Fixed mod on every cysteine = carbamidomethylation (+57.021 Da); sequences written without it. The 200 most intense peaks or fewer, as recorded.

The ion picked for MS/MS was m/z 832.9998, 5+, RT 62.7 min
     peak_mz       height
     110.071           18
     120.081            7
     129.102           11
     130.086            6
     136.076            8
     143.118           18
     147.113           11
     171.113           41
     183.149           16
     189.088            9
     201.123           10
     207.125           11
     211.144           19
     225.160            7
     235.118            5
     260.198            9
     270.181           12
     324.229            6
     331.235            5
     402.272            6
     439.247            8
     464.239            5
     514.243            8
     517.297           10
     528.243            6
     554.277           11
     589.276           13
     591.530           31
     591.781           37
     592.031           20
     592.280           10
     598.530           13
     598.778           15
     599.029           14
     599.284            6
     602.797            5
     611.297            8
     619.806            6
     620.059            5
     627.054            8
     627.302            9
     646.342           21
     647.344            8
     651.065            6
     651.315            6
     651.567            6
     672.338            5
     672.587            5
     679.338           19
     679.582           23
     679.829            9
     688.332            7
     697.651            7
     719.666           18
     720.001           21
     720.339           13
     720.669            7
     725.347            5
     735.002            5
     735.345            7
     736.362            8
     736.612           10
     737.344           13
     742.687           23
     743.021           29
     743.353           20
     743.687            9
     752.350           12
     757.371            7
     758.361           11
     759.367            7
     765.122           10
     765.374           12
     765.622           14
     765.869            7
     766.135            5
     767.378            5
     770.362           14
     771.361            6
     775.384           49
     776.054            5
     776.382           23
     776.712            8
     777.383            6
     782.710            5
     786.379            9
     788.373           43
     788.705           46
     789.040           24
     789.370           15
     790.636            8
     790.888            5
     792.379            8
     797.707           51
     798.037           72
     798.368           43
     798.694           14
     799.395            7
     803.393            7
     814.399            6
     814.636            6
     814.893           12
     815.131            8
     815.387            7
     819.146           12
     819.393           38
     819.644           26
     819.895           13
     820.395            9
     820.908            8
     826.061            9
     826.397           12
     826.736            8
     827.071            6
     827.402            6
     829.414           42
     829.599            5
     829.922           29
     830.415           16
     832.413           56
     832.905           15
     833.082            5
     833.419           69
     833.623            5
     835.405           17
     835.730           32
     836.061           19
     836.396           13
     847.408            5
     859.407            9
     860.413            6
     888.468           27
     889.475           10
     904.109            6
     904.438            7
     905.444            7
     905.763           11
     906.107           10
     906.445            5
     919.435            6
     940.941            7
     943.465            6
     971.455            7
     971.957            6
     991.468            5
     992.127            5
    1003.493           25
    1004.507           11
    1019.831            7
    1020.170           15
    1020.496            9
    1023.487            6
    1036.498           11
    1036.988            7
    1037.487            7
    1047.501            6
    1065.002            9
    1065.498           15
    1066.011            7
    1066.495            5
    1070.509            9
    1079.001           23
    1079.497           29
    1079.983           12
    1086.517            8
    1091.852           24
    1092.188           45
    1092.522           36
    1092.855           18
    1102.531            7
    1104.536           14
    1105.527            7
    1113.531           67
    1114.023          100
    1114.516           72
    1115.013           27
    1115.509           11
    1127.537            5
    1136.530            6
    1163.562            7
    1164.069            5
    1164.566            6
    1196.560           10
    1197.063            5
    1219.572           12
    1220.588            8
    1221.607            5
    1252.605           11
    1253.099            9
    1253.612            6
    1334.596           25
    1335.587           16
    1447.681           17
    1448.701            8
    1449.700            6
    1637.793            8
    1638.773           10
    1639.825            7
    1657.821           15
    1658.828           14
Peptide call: TSIHNFM[Oxidation]AHPEFRIEDSQPHIPLIDDTDLEEDAALK, high
PTMs: oxidation on M7; Molecular formula: C182H278N48O62S; Mass error: -4.1 ppm; Intensity explained: 34%; Bonds covered: 20 of 35; Neutral mass: 4159.963 Da
Labelled peaks: 110.071 = imm H | 120.081 = imm F | 129.102 = y1-H2O | 130.086 = y1-NH3 | 147.113 = y1 | 189.088 = b2 | 260.198 = y2 | 324.229 = internal-IPL | 331.235 = y3 | 402.272 = y4 | 517.297 = y5 | 528.243 = b9^2 | 646.342 = y6 | 647.344 = y6 M+1 | 719.666 = b18^3 | 720.001 = b18^3 M+1 | 720.339 = b18^3 M+2 | 720.669 = b18^3 M+3 | 757.371 = y7-H2O | 758.361 = y7-NH3 | 759.367 = y7-NH3 M+1 | 775.384 = y7 | 776.382 = y7 M+1 | 777.383 = y7 M+2 | 797.707 = b20^3 | 798.037 = b20^3 M+1 | 798.368 = b20^3 M+2 | 820.908 = y15-NH3^2 | 829.414 = y15^2 | 829.599 = precursor-NH3^5 | 829.922 = y15^2 M+1 | 835.405 = b21^3 | 888.468 = y8 | 889.475 = y8 M+1 | 905.444 = b23^3 | 971.455 = b16^2 | 971.957 = b16^2 M+1 | 1003.493 = y9 | 1019.831 = b26^3 | 1020.170 = b26^3 M+1 | 1020.496 = b26^3 M+2 | 1079.001 = b18^2 | 1079.497 = b18^2 M+1 | 1091.852 = b28^3 | 1092.188 = b28^3 M+1 | 1092.522 = b28^3 M+2 | 1092.855 = b28^3 M+3 | 1104.536 = y10 | 1127.537 = b19^2 | 1219.572 = y11 | 1252.605 = b21^2 | 1253.099 = b21^2 M+1 | 1253.612 = b21^2 M+2 | 1334.596 = y12 | 1447.681 = y13 | 1639.825 = y15-H2O | 1657.821 = y15 | 1658.828 = y15 M+1

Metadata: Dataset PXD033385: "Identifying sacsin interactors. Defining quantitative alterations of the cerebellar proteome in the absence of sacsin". Species listed for the study: Homo sapiens and Mus musculus. The sample: strain: C57BL/6; material: cerebellum; genotype: Sacs knockout; extract: whole tissue lysate (8 M urea); method: Orbitrap Exploris 480. Cleaved with trypsin. The data were collected using HCD fragmentation.